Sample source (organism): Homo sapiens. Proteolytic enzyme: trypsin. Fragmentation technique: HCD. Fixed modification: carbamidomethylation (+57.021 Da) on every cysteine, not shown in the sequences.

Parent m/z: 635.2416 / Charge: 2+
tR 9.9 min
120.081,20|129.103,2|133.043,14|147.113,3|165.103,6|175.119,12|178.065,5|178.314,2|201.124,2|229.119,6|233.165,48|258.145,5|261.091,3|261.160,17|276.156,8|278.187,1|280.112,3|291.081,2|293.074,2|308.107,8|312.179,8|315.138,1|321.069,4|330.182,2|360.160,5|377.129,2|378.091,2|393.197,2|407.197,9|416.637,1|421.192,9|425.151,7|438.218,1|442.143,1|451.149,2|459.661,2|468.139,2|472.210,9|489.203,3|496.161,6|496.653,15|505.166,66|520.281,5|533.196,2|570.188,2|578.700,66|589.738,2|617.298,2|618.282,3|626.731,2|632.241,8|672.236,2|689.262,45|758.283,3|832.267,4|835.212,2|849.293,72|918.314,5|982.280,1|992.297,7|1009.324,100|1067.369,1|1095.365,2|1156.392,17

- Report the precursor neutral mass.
  Multiplying (m/z − 1.00728) by 2 gives a neutral mass of 1268.469 Da.

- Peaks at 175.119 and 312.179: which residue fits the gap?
  Subtraction gives 137.060, which matches the residue mass of histidine (H) (137.059).

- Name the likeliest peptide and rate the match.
  IFCCGCCHR
Probability correct: 99%

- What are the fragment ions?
  120.081,Imm-F
133.043,Imm-C(cam)
175.119,y1+
233.165,a2+
261.160,b2+
293.074,internal-CC-CO
308.107,y4-NH3++
312.179,y2+
321.069,internal-CC
378.091,internal-CCG
393.197,a3+
416.637,y6-NH3++
421.192,b3+
425.151,y6++
468.139,internal-FCC
472.210,y3+
496.653,y7-NH3++
505.166,y7++
570.188,y8-NH3++
578.700,y8++
626.731,precursor-NH3++
632.241,y4+
672.236,y5-NH3+
689.262,y5+
832.267,y6-NH3+
849.293,y6+
992.297,y7-NH3+
1009.324,y7+
1067.369,a8+
1095.365,b8+
1156.392,y8+

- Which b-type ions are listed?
  b2, b3 and b8.

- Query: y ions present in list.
  y1, y2, y3, y4, y5, y6, y7 and y8.

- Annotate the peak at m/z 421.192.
  At m/z 421.192 the ion is b3+, which denotes the first 3 residues (IFC), charge 1+.

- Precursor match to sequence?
  The calculated m/z is 635.2408, so the error is +1.2 ppm.